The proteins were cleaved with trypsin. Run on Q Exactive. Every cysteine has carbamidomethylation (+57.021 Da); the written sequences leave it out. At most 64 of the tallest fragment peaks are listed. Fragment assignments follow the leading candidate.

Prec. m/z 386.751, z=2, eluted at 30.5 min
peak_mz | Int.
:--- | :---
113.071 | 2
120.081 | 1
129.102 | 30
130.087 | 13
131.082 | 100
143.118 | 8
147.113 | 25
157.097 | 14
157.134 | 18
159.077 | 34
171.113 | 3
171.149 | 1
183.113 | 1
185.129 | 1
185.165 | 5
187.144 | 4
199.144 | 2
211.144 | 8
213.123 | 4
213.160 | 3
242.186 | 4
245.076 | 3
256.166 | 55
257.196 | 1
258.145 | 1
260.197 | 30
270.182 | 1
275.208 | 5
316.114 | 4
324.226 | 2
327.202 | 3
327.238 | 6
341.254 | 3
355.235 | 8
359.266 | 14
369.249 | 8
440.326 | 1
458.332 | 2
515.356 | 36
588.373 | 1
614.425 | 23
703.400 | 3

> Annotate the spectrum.
147.113 → y1
260.197 → y2
359.266 → y3
458.332 → y4
515.356 → y5
614.425 → y6
159.077 → b2
258.145 → b3
129.102 → y1-H2O
130.087 → y1-NH3
242.186 → y2-H2O
341.254 → y3-H2O
440.326 → y4-H2O
131.082 → a2
143.118 → internal-AV-CO
157.097 → internal-VG
171.113 → internal-AV
171.149 → internal-VV-CO
185.165 → internal-VL-CO
199.144 → internal-VV
213.160 → internal-VL
256.166 → internal-VGV
327.202 → internal-AVGV
355.235 → internal-VGVV
369.249 → internal-GVVL

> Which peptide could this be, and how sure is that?
#1 SAVGVVLK, 0.99

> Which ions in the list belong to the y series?
y1, y2, y3, y4, y5 and y6.

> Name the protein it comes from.
Sec translocon accessory complex subunit YajC (yajC, S6A4V4, Treponema pedis), residues 90 to 97.

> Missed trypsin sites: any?
Count: 0.

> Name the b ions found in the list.
b2 and b3.